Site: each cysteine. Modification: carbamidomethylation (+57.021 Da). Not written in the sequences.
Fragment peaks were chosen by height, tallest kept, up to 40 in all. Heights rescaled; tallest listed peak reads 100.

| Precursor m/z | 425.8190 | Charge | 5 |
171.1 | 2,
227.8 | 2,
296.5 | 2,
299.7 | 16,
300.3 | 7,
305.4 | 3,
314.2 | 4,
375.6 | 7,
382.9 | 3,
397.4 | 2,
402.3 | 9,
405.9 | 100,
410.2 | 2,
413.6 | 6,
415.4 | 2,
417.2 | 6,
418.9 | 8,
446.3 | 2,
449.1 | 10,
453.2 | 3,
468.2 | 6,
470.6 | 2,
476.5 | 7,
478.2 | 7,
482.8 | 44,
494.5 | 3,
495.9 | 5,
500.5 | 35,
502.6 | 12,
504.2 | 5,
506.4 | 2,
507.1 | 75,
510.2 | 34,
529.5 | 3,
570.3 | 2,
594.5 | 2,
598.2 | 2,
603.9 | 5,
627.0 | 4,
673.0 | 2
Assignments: 299.7 -> y6++; 405.9 -> y8++; 673.0 -> y13++; 500.5 -> y15+++; 510.2 -> b15+++; 449.1 -> y13+++ or y9++
Top candidate: TPGRQSPGPGHRSPDSGHVAK - confident
Molecular formula: C88H141N33O29 | Theoretical neutral mass: 2124.0573 Da | Precursor mass error: +0.6 ppm | Intensity explained: 44% | Residues the ladder does not order: T1-S6, P7-G8, P9-S13, P14-D15, S16-K21

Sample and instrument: Sample conditions: run type: standard; material: synthetic tryptic peptide pool. Instrument = Orbitrap Fusion ETD; fragmentation = CID. Expect fragment mass errors of up to 0.5 m/z. Sample: chemically synthesised peptides.